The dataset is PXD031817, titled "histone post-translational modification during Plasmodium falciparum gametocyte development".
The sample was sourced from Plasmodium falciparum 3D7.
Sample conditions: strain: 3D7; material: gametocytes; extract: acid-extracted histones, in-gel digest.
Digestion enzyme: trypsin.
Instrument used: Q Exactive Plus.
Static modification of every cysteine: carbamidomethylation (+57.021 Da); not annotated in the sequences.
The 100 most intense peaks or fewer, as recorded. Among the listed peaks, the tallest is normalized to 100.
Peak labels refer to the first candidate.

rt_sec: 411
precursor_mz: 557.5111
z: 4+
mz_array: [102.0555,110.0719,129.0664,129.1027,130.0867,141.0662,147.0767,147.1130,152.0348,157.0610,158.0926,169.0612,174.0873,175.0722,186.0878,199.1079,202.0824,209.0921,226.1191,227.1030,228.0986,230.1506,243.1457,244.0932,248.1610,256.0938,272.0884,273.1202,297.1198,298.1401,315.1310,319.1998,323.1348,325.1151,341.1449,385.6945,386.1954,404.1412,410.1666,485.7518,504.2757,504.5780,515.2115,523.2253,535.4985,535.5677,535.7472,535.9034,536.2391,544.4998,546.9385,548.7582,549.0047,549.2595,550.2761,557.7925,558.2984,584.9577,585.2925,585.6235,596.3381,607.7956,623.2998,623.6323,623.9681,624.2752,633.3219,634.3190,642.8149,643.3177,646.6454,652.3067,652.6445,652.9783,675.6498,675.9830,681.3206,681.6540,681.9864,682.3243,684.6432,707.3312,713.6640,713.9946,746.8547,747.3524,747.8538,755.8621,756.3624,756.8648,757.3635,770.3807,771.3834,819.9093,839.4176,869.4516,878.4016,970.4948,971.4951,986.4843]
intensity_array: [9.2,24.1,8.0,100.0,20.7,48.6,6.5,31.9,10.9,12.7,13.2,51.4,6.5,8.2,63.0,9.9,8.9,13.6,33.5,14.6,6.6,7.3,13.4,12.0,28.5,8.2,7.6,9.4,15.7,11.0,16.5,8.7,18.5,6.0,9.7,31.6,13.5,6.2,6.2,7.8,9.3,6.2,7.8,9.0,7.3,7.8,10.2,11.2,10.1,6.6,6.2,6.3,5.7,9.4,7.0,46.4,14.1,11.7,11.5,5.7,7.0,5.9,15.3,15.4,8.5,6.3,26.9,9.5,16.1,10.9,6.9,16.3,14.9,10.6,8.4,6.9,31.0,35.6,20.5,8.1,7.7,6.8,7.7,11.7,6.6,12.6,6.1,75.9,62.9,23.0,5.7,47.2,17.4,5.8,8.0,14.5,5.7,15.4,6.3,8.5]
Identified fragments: y1 at 147.1130 | y2 at 248.1610 | y3 at 319.1998 | y5 at 504.2757 | y6 at 633.3219 | y7 at 770.3807 | y7 2+ at 385.6945 | y8 at 869.4516 | y9 at 970.4948 | y9 2+ at 485.7518 | y10 2+ at 550.2761 | y12 2+ at 642.8149 | y13 2+ at 707.3312 | y14 2+ at 755.8621 | y15 2+ at 819.9093 | y15 3+ at 546.9385 | y16 3+ at 584.9577 | y17 3+ at 623.2998 | y18 3+ at 652.3067 | y19 3+ at 681.3206 | b2 at 186.0878 | b3 at 273.1202 | y1-H2O at 129.1027 | y1-NH3 at 130.0867 | y2-H2O at 230.1506 | y14-H2O 2+ at 746.8547 | y14-NH3 2+ at 747.3524 | b2-NH3 at 169.0612 | b3-NH3 at 256.0938 | a2 at 158.0926 | int SS-CO at 147.0767 | int SS-H2O at 157.0610 | int NS-CO at 174.0873 | int SS at 175.0722 | int PE-CO at 199.1079 | int NS at 202.0824 | int PE-H2O at 209.0921 | int PE at 227.1030 | int NK at 243.1457 | int NE at 244.0932 | int EAN-H2O at 297.1198 | int PEA at 298.1401 | int EAN at 315.1310 | int NSSD at 404.1412 | imm. E at 102.0555 | imm. H at 110.0719 | y7 2+ isotope at 386.1954 | y16 3+ isotope at 585.2925 | y16 3+ 2nd isotope at 585.6235 | y17 3+ isotope at 623.6323 | y17 3+ 2nd isotope at 623.9681 | y12 2+ isotope at 643.3177 | y18 3+ isotope at 652.6445 | y18 3+ 2nd isotope at 652.9783 | y19 3+ isotope at 681.6540 | y19 3+ 2nd isotope at 681.9864 | y19 3+ 3rd isotope at 682.3243 | y14-NH3 2+ isotope at 747.8538 | y14 2+ isotope at 756.3624 | y14 2+ 2nd isotope at 756.8648 | y14 2+ 3rd isotope at 757.3635 | y7 isotope at 771.3834 | y9 isotope at 971.4951
Assignment: ANSSDNKPEANETVHENAATK
Probability: 0.99
Formula: C89H143N29O38 | Calculated mass: 2226.0149 Da | Backbone bonds with an ion: 17 of 20 | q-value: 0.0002 | Organism: Plasmodium falciparum | Order taken from the database: A1-N2, A10-N11, N17-A18